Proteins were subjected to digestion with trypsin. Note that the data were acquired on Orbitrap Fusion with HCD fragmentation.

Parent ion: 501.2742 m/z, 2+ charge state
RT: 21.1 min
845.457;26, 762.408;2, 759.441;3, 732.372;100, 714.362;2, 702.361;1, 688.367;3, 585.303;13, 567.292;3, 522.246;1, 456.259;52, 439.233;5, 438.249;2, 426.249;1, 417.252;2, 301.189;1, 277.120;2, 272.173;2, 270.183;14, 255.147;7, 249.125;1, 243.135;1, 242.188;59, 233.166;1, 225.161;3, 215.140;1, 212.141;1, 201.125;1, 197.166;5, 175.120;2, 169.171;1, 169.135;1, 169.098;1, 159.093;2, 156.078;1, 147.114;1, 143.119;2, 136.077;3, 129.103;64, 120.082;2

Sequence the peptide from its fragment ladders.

Since the precursor at m/z 501.2742 has charge 2+, its neutral mass is 1000.534 Da.

The y-ion series, read from the C-terminus, with a start of 19.018 (water plus a proton):
y1 175.120: +156.102 = R
y2 272.173: +97.053 = P
y4 456.259: +184.086 = perhaps P + S (order unknown)
y5 585.303: +129.044 = E
y6 732.372: +147.069 = F
y7 845.457: +113.085 = L/I
The last y ion falls 156.08 short of MH+, which corresponds to V with the terminal +57.02

The b series is read from the N-terminus and starts from a proton (1.007):
b2 270.183: +269.176 = perhaps L/I + R (order unknown)
b3 417.252: +147.069 = F

The steps fix [+57.0215]-VLFE[184.086]PR, where a mass stands for residues that they leave open. Any L could be I.

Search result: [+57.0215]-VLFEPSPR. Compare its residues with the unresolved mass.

184.086: PS, 184.085 by calculation
Whole peptide: calculated 1000.534 Da, measured 1000.534.

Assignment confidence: 85%
Ions assigned: imm(F) (120.082) | a1 (129.103) | y1 (175.120) | a2 (242.188) | int(FE-CO) (249.125) | y2-NH3 (255.147) | b2 (270.183) | y2 (272.173) | int(FE) (277.120) | b3 (417.252) | y4-H2O (438.249) | y4-NH3 (439.233) | y4 (456.259) | y5-H2O (567.292) | y5 (585.303) | y6-H2O (714.362) | y6 (732.372) | y7 (845.457)